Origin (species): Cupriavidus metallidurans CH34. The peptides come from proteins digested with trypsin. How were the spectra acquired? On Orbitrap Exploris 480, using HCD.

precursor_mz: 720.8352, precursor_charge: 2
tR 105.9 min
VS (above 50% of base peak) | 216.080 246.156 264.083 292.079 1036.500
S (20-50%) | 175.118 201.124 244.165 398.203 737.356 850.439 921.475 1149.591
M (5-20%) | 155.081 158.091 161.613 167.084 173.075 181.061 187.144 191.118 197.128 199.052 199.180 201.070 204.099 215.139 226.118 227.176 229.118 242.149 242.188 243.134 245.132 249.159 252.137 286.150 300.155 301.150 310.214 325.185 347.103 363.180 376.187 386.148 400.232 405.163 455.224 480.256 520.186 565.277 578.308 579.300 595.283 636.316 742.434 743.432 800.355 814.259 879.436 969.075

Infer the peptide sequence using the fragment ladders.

Precursor record: m/z 720.8352 | charge 2+ | neutral mass 1439.656 Da.

For the y series, read from the C-terminus and start from water plus a proton (19.018):
y1 175.118: +156.100 = R
y2 246.156: +71.038 = A
y ion 565.277: +319.121 = a gap that this step does not resolve
y ion 636.316: +71.039 = A
y ion 737.356: +101.040 = T
y ion 850.439: +113.083 = L/I
y ion 921.475: +71.036 = A
y ion 1036.500: +115.025 = D
y ion 1149.591: +113.091 = L/I
Last y -> MH+ (whole peptide): 291.07 = a gap, perhaps C(+57.02) + M

b series (read from the N-terminus; start 1.007, a proton):
b2 292.079: +291.072 = a gap, perhaps C(+57.02) + M
b3 405.163: +113.084 = L/I
b4 520.186: +115.023 = D

Putting the steps together: [291.072]LDALTA[319.121]AR. This is not a full sequence. Leu and Ile weigh the same, so both are written L.

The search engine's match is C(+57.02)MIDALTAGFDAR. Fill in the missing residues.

291.072 Da is C(+57.02)M, whose residues add up to 291.071.
319.121 Da is GFD, whose residues add up to 319.117.
Peptide mass: 1439.654 Da (calculated).

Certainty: firm, 99%
What each peak is: y1-NH3+ = 158.091, y1+ = 175.118, internal-LT-CO = 187.144, internal-LT-H2O = 197.128, internal-ID-CO = 201.124, internal-LT = 215.139, internal-ID = 229.118, internal-MI = 245.132, y2+ = 246.156, a2+ = 264.083, b2+ = 292.079, internal-IDA = 300.155, b3+ = 405.163, b4+ = 520.186, y5+ = 565.277, y6+ = 636.316, y7+ = 737.356, y8+ = 850.439, y9+ = 921.475, y10+ = 1036.500, y11+ = 1149.591